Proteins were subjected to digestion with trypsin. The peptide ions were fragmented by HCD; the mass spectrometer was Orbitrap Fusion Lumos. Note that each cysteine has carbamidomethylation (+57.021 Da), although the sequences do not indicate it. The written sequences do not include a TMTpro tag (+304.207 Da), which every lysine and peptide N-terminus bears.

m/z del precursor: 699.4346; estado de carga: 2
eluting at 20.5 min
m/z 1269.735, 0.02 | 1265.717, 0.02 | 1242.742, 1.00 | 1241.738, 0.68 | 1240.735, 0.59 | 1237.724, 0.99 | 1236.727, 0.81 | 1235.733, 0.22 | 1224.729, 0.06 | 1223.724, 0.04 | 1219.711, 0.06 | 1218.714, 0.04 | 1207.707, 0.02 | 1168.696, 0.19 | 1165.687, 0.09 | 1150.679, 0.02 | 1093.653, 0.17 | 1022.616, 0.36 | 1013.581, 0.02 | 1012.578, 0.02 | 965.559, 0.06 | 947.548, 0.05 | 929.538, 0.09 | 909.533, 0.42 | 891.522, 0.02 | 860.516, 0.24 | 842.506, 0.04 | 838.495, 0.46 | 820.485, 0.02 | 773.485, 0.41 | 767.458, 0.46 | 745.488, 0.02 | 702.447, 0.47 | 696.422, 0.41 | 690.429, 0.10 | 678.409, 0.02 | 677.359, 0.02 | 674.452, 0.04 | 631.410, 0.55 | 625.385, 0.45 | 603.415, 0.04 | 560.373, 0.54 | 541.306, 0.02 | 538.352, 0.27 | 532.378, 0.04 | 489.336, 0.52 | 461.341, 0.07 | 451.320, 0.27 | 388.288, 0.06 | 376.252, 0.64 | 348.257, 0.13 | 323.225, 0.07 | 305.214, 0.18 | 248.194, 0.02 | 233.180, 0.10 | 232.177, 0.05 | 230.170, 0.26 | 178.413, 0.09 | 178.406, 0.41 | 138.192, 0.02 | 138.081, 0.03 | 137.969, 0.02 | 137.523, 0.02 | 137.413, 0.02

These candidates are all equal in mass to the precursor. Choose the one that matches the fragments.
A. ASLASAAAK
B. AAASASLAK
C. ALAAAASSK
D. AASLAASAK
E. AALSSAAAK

C
For the b and y ions, the match counts are 4 for A, 4 for B, 16 for C, 4 for D and 6 for E.

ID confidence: 99%
Peak identities:
y1 451.320
y2 538.352
y3 625.385
y4 696.422
y5 767.458
y6 838.495
y7 909.533
y8 1022.616
b1 376.252
b2 489.336
b3 560.373
b4 631.410
b5 702.447
b6 773.485
b7 860.516
b8 947.548
y4-H2O 678.409
y6-H2O 820.485
y7-H2O 891.522
b7-H2O 842.506
b8-H2O 929.538
a1 348.257
a2 461.341
a3 532.378
a4 603.415
a5 674.452
a6 745.488
p-H2O++ 690.429
intact tag 305.214